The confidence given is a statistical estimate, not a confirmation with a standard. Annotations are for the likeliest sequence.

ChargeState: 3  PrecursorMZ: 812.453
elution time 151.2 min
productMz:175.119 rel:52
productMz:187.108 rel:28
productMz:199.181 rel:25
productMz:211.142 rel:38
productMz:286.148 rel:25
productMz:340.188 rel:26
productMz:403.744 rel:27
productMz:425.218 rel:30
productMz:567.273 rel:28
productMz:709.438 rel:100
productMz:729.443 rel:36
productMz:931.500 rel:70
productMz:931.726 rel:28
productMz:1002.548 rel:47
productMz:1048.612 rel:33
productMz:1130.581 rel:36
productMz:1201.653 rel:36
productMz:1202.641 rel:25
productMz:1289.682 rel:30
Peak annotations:
y1 +R	175.119
y6	729.443
y8 +SN(deam)	931.500
y9 +A	1002.548
y10 +Q	1130.581
y11 +A	1201.653
b6	709.438
b7²⁺ +P	403.744
b9 +LE	1048.612
internal VS	187.108
internal PLE	340.188
Assignment: TRQPLLPLEVSAQASN(deam)ALAWLR
Estimated confidence: fairly confident, 90%
Chemical formula: C109H179N31O32
Calculated mass: 2434.3332 Da
Cleavages seen: 9 of 21
Protein match: UDP-N-acetylmuramoyl-L-alanyl-D-glutamate--2,6-diaminopimelate ligase (murE, Q1LIM1)
Residues: 2-23
Residues the ladder does not order: T1-L6, L8-E9, V10-S11, S15-N16, A17-L21

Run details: Species of origin: Cupriavidus metallidurans CH34. Sample conditions: medium: Tris-buffered mineral salt medium with sodium gluconate. Enzyme: trypsin. The fragmentation method was HCD, and the measurements were made on Orbitrap Exploris 480.